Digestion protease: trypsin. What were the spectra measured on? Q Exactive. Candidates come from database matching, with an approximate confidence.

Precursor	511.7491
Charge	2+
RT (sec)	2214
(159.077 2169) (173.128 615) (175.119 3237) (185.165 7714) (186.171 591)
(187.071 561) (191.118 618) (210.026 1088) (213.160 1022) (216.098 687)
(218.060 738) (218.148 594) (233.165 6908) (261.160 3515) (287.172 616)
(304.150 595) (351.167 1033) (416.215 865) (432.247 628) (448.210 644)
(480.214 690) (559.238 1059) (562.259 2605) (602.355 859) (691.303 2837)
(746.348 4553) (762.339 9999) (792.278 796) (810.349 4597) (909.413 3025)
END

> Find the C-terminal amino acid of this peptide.
Arginine, written R.

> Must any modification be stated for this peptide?
No, none.

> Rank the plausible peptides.
* LFAENGTDR	firm

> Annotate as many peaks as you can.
[(159.077, "int(GT)"), (175.119, "y1"), (216.098, "y4-NH3 2+"), (233.165, "a2"), (261.160, "b2"), (562.259, "y5"), (691.303, "y6"), (762.339, "y7"), (909.413, "y8")]

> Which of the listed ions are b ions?
b2.

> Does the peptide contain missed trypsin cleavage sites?
No site was missed.

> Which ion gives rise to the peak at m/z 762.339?
Identity of m/z 762.339: y7 - the last 7 residues (AENGTDR), charge 1+.